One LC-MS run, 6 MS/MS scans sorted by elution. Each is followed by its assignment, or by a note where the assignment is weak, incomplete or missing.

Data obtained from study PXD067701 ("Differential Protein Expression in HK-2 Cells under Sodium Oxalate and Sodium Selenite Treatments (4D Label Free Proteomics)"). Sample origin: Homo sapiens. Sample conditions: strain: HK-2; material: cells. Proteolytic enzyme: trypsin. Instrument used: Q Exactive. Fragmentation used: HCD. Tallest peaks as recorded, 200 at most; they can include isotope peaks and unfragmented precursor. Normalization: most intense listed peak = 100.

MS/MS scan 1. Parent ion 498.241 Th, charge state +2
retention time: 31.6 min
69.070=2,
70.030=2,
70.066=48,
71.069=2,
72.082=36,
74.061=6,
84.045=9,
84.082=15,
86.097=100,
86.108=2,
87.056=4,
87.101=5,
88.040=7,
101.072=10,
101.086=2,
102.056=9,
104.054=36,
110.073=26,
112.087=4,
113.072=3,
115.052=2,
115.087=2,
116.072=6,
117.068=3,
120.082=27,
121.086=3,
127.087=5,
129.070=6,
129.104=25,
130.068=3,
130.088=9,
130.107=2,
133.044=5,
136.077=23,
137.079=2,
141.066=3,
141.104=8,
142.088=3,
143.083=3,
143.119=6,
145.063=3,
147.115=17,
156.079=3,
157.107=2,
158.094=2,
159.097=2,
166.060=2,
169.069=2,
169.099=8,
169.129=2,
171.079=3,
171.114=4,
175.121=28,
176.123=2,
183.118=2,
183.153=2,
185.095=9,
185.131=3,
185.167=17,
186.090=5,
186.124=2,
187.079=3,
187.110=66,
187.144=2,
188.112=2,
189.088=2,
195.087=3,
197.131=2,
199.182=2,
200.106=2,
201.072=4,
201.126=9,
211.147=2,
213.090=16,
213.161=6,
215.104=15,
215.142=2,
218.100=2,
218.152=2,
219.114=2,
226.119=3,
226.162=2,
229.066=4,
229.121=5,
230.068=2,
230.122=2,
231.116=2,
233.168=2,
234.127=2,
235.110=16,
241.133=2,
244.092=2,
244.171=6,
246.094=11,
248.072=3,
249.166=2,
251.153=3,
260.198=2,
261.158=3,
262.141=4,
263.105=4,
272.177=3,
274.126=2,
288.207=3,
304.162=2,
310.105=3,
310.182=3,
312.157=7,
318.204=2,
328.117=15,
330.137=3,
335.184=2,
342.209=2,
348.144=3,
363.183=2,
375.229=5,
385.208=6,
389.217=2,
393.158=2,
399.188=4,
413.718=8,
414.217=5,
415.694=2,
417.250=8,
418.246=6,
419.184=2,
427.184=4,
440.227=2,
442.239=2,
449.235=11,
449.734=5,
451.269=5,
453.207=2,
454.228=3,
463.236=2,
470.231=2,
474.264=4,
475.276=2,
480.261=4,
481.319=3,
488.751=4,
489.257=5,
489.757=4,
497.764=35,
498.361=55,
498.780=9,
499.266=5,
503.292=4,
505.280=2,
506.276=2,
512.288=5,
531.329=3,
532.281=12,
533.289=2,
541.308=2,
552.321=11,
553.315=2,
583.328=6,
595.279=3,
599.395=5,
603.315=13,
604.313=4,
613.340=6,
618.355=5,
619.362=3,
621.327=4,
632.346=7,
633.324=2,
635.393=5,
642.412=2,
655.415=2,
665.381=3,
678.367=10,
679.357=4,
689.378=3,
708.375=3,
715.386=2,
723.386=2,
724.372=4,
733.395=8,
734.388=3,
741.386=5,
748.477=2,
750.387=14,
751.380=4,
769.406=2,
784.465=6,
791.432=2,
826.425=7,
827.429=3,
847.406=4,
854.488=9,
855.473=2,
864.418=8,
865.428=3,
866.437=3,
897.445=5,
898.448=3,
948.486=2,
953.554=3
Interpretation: MNFADIER
Est. probability: 90%
Mods: none; Elemental formula: C42H66N12O14S; Protein: Dihydrolipoyllysine-residue succinyltransferase component of 2-oxoglutarate dehydrogenase complex, mitochondrial (DLST, P36957); Neutral mass: 994.467 Da; Peptide ends: one end was not made by the enzyme; Order not shown by the fragments: M1-N2
Ion assignments: 84.045 is imm. E-H2O | 86.097 is imm. L/I | 87.056 is imm. N | 87.101 is imm. L/I iso1 | 88.040 is imm. D | 102.056 is imm. E | 104.054 is imm. M | 112.087 is imm. R-NH3 | 120.082 is imm. F | 121.086 is imm. F iso1 | 158.094 is y1-NH3 | 175.121 is y1 | 176.123 is y1 iso1 | 218.100 is a2 | 229.066 is b2-NH3 | 246.094 is b2 | 304.162 is y2 | 417.250 is y3 | 532.281 is y4 | 533.289 is y4 iso1 | 603.315 is y5 | 604.313 is y5 iso1 | 750.387 is y6 | 847.406 is y7-NH3

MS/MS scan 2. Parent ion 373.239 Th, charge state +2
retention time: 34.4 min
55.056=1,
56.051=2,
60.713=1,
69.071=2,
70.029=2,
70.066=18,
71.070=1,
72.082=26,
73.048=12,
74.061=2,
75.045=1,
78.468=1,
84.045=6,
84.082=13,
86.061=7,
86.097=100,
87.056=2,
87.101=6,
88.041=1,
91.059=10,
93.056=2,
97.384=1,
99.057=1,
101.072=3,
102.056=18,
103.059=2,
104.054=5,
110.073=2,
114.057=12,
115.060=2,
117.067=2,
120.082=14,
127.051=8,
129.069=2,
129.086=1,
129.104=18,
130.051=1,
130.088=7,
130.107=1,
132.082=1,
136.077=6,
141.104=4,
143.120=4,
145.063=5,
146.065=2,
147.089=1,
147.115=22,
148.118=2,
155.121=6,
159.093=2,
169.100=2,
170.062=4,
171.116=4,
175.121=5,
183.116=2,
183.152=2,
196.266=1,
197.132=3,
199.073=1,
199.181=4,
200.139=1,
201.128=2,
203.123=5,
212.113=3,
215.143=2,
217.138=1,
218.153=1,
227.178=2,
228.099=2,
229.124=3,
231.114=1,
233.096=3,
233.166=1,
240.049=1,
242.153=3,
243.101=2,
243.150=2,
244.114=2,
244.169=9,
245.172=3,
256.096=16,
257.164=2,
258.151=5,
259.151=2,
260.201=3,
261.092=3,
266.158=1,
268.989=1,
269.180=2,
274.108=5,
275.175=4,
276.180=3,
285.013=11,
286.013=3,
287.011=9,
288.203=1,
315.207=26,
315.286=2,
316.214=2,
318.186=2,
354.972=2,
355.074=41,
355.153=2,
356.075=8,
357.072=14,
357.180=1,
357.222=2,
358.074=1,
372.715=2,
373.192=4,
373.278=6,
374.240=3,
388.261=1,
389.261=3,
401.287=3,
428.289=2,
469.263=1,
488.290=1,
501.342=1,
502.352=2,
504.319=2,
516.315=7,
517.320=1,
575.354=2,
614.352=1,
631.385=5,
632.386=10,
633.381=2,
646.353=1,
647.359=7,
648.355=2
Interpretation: LGFIPAK
Est. probability: 80%
Lower-ranked matches: something else (confidence 20%)
Neutral mass: 744.463 Da
Ion assignments: 70.066 is imm. P | 71.070 is imm. P iso1 | 84.082 is imm. K-NH3 | 86.097 is imm. L/I | 87.101 is imm. L/I iso1 | 120.082 is imm. F | 129.104 is y1-H2O | 130.088 is y1-NH3 | 130.107 is y1-H2O iso1 | 143.120 is a2 | 147.115 is y1 | 148.118 is y1 iso1 | 171.116 is b2 | 201.128 is y2-NH3 | 218.153 is y2 | 315.207 is y3 | 318.186 is b3 | 428.289 is y4 | 632.386 is y6

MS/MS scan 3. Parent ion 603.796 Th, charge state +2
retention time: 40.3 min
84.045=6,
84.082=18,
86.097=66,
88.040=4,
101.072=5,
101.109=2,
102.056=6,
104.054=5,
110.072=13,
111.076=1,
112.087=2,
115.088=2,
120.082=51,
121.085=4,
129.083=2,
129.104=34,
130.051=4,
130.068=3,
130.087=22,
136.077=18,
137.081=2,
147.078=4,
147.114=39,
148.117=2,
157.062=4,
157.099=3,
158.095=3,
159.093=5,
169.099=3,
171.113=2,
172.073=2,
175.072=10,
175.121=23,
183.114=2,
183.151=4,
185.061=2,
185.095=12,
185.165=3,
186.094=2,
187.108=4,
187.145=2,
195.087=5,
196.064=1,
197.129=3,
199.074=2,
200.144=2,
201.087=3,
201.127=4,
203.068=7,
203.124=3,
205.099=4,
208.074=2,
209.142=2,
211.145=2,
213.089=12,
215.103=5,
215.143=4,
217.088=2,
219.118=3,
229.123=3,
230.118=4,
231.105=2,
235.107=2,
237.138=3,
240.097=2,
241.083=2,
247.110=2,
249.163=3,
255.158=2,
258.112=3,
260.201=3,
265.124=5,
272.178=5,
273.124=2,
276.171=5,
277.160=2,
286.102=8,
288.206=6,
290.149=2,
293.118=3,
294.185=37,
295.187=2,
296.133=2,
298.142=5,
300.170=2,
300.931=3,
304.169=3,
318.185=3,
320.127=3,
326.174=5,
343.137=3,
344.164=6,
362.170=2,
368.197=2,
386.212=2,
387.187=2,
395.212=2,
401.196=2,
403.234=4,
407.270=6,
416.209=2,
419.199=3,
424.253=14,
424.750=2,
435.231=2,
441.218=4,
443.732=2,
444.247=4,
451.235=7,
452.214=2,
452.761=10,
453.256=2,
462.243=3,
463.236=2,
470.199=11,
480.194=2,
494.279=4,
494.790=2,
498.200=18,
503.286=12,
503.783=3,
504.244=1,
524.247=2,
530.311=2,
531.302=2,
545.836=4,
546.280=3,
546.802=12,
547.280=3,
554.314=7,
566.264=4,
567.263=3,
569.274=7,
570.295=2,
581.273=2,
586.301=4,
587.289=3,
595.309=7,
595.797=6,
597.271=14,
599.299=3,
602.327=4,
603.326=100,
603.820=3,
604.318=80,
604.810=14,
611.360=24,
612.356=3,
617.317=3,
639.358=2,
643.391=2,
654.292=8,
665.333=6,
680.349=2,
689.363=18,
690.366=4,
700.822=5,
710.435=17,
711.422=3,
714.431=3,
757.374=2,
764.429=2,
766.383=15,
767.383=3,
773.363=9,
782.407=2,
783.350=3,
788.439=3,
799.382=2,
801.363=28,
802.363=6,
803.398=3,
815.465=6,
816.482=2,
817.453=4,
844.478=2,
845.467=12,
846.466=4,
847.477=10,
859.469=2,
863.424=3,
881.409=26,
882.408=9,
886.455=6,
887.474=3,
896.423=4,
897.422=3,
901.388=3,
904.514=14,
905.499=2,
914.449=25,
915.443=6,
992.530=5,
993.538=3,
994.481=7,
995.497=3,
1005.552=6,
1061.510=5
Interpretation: DPIDTVDFER
Est. probability: 98%
Mods: none; Elemental formula: C52H79N13O20; Protein: Glutamine--tRNA ligase (QARS1, P47897); Neutral mass: 1205.577 Da; Peptide ends: one end was not made by the enzyme; Order not shown by the fragments: F8-E9
Ion assignments: 84.045 is imm. E-H2O | 86.097 is imm. L/I | 88.040 is a1 | 102.056 is imm. E | 112.087 is imm. R-NH3 | 120.082 is imm. F | 121.085 is imm. F iso1 | 158.095 is y1-NH3 | 175.121 is y1 | 185.095 is a2 | 213.089 is b2 | 326.174 is b3 | 451.235 is y3 | 546.280 is y9 2+ | 566.264 is y4 | 665.333 is y5 | 766.383 is y6 | 767.383 is y6 iso1 | 881.409 is y7 | 882.408 is y7 iso1

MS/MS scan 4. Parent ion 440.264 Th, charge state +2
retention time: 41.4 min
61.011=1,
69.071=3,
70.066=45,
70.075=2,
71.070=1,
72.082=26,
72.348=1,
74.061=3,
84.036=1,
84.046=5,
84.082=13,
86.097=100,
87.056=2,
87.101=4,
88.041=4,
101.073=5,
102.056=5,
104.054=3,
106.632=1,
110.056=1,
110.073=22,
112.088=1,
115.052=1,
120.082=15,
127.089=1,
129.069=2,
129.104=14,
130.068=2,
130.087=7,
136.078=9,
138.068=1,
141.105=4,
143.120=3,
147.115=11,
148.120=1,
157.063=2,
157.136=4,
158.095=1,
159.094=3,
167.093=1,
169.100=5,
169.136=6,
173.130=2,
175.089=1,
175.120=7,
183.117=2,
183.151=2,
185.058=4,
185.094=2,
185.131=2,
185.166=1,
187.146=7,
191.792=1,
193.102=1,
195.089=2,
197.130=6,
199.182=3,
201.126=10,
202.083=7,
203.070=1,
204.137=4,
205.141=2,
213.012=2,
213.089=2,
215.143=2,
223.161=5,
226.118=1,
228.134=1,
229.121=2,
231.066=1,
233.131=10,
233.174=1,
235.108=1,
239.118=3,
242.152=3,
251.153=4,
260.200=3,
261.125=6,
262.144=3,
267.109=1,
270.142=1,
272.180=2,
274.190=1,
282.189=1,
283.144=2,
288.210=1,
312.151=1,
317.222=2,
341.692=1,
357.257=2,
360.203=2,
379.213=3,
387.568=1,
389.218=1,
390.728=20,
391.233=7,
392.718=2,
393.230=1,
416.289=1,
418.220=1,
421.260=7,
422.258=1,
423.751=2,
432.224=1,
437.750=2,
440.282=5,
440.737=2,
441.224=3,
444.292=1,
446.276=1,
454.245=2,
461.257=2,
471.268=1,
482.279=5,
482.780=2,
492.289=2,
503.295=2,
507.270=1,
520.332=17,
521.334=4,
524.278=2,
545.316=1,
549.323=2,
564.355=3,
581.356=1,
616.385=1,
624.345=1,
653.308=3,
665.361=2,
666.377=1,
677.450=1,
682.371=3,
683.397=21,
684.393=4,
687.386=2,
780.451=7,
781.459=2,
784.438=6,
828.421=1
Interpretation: VPYVFVR
Est. probability: 99%
Mods: none; Elemental formula: C44H66N10O9; Protein: NHP2-like protein 1 (SNU13, P55769); Neutral mass: 878.513 Da; Peptide ends: one end was not made by the enzyme; Order not shown by the fragments: none
Ion assignments: 70.066 is imm. P | 71.070 is imm. P iso1 | 72.082 is imm. V | 112.088 is imm. R-NH3 | 120.082 is imm. F | 136.078 is imm. Y | 158.095 is y1-NH3 | 169.136 is a2 | 175.120 is y1 | 197.130 is b2 | 274.190 is y2 | 360.203 is b3 | 390.728 is y6 2+ | 391.233 is y6 2+ iso1 | 421.260 is y3 | 503.295 is y4-NH3 | 520.332 is y4 | 521.334 is y4 iso1 | 666.377 is y5-NH3 | 683.397 is y5 | 687.386 is b6-H2O | 780.451 is y6 | 781.459 is y6 iso1

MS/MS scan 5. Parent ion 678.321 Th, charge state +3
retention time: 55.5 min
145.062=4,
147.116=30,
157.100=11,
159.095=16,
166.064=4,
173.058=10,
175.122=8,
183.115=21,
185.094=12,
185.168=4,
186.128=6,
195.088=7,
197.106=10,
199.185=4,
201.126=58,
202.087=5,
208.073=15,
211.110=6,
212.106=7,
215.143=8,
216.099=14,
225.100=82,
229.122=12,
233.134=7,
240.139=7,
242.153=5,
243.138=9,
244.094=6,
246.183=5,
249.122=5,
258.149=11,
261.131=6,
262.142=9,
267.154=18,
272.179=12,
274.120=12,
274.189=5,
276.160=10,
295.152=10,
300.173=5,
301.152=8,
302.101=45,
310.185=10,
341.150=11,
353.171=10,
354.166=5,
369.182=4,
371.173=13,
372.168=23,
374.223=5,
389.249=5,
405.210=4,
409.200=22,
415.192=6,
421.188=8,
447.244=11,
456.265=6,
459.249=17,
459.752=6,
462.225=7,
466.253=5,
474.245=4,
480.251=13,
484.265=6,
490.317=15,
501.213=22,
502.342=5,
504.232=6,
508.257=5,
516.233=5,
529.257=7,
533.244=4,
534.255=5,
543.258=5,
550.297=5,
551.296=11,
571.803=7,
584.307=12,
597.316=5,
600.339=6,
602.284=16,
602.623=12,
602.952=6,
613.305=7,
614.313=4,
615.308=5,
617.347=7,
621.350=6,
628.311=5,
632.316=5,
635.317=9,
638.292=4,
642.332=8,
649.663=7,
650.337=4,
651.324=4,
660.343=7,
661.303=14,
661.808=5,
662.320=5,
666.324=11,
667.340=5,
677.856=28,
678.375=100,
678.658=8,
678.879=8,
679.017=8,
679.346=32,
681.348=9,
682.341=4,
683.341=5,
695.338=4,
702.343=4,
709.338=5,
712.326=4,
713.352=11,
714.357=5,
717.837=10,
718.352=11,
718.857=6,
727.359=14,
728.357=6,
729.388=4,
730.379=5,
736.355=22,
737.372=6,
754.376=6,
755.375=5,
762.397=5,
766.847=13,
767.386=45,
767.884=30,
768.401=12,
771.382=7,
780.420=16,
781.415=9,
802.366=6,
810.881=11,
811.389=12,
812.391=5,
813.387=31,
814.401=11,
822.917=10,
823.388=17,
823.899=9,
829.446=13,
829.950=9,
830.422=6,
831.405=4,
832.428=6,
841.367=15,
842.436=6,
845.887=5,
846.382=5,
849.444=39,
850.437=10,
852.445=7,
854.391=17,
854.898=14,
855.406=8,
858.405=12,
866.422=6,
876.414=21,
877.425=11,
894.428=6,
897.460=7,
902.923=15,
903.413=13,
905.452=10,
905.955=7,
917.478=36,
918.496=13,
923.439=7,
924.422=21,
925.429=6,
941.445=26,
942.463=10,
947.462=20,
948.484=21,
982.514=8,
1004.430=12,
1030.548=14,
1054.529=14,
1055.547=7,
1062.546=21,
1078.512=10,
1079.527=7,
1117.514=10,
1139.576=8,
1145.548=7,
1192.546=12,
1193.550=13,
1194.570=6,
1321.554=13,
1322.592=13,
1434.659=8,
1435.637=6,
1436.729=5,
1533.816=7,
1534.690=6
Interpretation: EVPSWLENMAYEHHYK
Est. probability: 90%
Mods: none; Elemental formula: C93H129N23O27S; Neutral mass: 2031.941 Da; Peptide ends: one end was not made by the enzyme; Order not shown by the fragments: E1-V2
Ion assignments: 147.116 is y1 | 159.095 is imm. W | 201.126 is a2 | 211.110 is b2-H2O | 229.122 is b2 | 310.185 is y2 | 447.244 is y3 | 584.307 is y4 | 602.284 is y14 3+ | 602.623 is y14 3+ iso1 | 661.303 is y10 2+ | 661.808 is y10 2+ iso1 | 695.338 is y5-H2O | 713.352 is y5 | 714.357 is y5 iso1 | 717.837 is y11 2+ | 802.366 is y12-NH3 2+ | 810.881 is y12 2+ | 811.389 is y12 2+ iso1 | 845.887 is y13-NH3 2+ | 846.382 is y13-NH3 2+ iso1 | 854.391 is y13 2+ | 854.898 is y13 2+ iso1 | 855.406 is y13 2+ iso2 | 858.405 is y6-H2O | 876.414 is y6 | 877.425 is y6 iso1 | 902.923 is y14 2+ | 947.462 is y7 | 1078.512 is y8 | 1192.546 is y9 | 1193.550 is y9 iso1 | 1434.659 is y11

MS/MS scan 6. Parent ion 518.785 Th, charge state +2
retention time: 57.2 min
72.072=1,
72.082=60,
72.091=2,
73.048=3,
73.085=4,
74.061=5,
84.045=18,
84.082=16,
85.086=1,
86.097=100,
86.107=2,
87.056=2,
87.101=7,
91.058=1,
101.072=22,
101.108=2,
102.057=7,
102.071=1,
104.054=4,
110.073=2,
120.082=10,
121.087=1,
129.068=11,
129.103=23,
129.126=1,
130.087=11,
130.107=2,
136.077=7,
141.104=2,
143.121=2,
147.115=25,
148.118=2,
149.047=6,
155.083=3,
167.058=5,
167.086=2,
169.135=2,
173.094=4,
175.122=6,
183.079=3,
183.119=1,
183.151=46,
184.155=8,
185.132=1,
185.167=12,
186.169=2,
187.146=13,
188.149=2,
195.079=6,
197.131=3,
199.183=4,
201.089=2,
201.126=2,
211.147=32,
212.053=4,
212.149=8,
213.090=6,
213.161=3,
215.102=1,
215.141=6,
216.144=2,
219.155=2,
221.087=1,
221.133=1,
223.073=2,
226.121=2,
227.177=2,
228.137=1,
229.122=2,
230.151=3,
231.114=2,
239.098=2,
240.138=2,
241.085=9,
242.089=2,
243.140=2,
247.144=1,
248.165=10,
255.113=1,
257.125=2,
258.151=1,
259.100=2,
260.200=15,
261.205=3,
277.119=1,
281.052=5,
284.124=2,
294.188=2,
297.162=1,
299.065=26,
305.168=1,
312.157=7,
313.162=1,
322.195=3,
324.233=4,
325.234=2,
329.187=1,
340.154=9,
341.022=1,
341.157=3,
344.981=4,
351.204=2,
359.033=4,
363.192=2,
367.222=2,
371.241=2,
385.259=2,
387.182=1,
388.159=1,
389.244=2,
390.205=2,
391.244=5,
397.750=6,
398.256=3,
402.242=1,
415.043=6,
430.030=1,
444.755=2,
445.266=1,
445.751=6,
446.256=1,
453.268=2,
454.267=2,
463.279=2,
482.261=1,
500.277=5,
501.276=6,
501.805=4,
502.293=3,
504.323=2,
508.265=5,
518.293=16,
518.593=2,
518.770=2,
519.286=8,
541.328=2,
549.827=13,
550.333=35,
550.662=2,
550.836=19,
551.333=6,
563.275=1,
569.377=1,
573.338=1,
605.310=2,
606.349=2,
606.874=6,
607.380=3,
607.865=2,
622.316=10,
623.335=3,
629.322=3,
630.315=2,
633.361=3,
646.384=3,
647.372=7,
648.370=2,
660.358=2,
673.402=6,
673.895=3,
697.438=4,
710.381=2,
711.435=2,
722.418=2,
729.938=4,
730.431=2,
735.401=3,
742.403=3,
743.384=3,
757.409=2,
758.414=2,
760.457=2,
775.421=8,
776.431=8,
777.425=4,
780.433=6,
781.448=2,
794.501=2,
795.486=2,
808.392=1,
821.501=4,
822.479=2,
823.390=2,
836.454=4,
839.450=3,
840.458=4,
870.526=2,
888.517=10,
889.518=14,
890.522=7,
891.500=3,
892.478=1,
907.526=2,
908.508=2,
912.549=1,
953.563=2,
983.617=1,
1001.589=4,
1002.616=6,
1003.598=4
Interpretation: GAQFEIMLK
Est. probability: 95%
Mods: none; Elemental formula: C47H77N11O13S; Protein: Splicing factor, suppressor of white-apricot homolog (SFSWAP, Q12872); Neutral mass: 1035.555 Da; Peptide ends: one end was not made by the enzyme; Order not shown by the fragments: G1-A2
Ion assignments: 84.045 is imm. E-H2O | 84.082 is imm. K-NH3 | 85.086 is imm. K-NH3 iso1 | 86.097 is imm. L/I | 87.101 is imm. L/I iso1 | 101.072 is a2 | 101.108 is imm. K | 102.057 is imm. E | 104.054 is imm. M | 120.082 is imm. F | 121.087 is imm. F iso1 | 129.068 is b2 | 129.103 is y1-H2O | 130.087 is y1-NH3 | 130.107 is y1-H2O iso1 | 147.115 is y1 | 148.118 is y1 iso1 | 257.125 is b3 | 260.200 is y2 | 261.205 is y2 iso1 | 390.205 is internal FEI | 391.244 is y3 | 445.751 is y7-H2O 2+ | 446.256 is y7-H2O 2+ iso1 | 504.323 is y4 | 633.361 is y5 | 780.433 is y6 | 908.508 is y7